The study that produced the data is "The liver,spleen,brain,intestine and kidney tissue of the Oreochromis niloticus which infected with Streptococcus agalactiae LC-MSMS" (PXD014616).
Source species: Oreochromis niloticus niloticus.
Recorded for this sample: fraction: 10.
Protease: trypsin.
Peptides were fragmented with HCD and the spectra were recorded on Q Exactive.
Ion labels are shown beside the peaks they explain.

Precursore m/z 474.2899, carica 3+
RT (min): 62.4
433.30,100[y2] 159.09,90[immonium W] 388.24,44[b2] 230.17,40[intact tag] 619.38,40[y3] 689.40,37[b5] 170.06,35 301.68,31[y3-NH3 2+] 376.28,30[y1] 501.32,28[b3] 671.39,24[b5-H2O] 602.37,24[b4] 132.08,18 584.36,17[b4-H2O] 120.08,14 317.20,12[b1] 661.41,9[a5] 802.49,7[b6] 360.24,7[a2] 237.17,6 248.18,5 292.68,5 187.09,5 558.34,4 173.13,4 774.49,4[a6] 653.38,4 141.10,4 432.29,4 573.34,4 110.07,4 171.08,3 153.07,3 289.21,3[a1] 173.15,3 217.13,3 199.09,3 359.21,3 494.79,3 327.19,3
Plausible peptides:
1. [TMT6plex]-SAITSLWGK[TMT6plex] (99%)
Chemical formula: C60[13C]8H111N13[15N]2O17 | Theoretical neutral mass: 1419.8491 Da | Precursor error: -0.9 ppm | Intensity explained: 80% | Backbone bonds with an ion: 8 of 8 | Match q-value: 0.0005 | Order taken from the database: none